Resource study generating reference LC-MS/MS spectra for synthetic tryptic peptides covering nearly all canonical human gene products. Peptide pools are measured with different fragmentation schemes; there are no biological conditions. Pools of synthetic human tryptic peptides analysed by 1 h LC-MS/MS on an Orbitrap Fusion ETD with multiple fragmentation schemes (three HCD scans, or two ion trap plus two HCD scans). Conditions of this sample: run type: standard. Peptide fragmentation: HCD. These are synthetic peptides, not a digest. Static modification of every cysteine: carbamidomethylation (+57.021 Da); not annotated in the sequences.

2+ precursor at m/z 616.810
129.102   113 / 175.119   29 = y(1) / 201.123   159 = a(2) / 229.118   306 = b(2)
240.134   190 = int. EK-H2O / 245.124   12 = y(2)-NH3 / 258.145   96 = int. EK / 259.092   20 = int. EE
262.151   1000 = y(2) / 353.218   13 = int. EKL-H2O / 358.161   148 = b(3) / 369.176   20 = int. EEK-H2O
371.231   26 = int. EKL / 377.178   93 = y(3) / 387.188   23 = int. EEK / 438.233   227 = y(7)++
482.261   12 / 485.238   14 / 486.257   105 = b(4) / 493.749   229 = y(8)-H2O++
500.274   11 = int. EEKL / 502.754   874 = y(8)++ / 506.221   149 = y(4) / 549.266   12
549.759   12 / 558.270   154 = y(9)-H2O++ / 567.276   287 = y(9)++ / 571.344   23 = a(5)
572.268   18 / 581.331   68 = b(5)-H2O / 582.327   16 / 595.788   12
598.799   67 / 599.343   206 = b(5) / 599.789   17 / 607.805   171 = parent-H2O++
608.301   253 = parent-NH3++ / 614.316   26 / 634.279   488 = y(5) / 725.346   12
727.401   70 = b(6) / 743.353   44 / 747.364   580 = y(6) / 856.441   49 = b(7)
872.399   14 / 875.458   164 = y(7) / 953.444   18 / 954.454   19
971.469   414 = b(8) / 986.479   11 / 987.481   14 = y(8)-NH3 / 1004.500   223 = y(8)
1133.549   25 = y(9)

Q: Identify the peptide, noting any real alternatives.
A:
1. VEEKLQEDSR [very strong, 99%]

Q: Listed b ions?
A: b2, b3, b4, b5, b6, b7 and b8.

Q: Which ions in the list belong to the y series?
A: y1, y2, y3, y4, y5, y6, y7, y8 and y9.

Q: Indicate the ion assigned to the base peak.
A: m/z: 262.151 | Ion: y(2) | Description: the last 2 residues (SR), charge 1+

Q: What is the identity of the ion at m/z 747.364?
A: For m/z 747.364, the assignment is y(6): the last 6 residues (LQEDSR), charge 1+.